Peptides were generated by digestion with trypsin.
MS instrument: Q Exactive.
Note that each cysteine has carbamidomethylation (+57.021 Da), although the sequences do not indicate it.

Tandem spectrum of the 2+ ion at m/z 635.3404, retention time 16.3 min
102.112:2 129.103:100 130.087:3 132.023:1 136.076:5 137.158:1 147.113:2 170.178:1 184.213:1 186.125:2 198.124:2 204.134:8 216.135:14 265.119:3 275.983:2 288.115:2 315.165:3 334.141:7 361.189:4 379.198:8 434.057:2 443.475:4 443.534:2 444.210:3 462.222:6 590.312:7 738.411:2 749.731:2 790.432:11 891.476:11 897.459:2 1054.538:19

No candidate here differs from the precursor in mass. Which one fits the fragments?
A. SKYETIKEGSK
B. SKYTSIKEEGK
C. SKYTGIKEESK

Answer B: SKYTSIKEEGK. In terms of matched b and y ions, the counts are 5 for A, 9 for B and 6 for C.

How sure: firm
Annotated peaks: y1-H2O at 129.103; y1-NH3 at 130.087; immonium Y at 136.076; y1 at 147.113; y2-H2O at 186.125; b2-H2O at 198.124; y2 at 204.134; b2 at 216.135; YT internal at 265.119; y3-H2O at 315.165; b3-H2O at 361.189; b3 at 379.198; y4-H2O at 444.210; y4 at 462.222; y5 at 590.312; y7 at 790.432; y8 at 891.476; y9 at 1054.538